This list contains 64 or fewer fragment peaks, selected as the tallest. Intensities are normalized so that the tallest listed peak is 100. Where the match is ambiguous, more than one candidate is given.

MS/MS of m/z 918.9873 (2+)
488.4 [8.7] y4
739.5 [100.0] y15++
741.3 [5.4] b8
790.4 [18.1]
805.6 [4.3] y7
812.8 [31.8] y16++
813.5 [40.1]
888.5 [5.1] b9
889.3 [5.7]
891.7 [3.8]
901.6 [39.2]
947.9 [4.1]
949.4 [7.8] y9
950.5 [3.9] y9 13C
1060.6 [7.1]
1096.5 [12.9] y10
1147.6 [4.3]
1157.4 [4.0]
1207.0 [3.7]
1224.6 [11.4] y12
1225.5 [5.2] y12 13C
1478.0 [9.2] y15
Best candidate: LVFPGVGAFGSAMDVLTR
Confidence in the match: 0.90
Modified residues: none
Chemical formula: C84H133N21O23S
Theoretical neutral mass: 1835.9604 Da
Precursor error: -0.2 ppm
Cleavages seen: 7 of 17
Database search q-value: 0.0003
Observed mass: 1835.960 Da

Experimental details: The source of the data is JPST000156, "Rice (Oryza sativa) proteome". The biological source of the sample is Oryza sativa. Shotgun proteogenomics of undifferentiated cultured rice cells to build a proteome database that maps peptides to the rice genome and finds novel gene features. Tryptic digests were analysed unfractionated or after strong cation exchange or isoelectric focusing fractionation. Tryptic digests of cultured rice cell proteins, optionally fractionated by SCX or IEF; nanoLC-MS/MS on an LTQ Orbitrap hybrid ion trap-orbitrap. Recorded for this sample: material: undifferentiated cultured cells; extract: tryptic digest. The digest was prepared with trypsin. The experiment used LTQ Orbitrap as its mass spectrometer. MS2 resolution: low (0.5 m/z tolerance).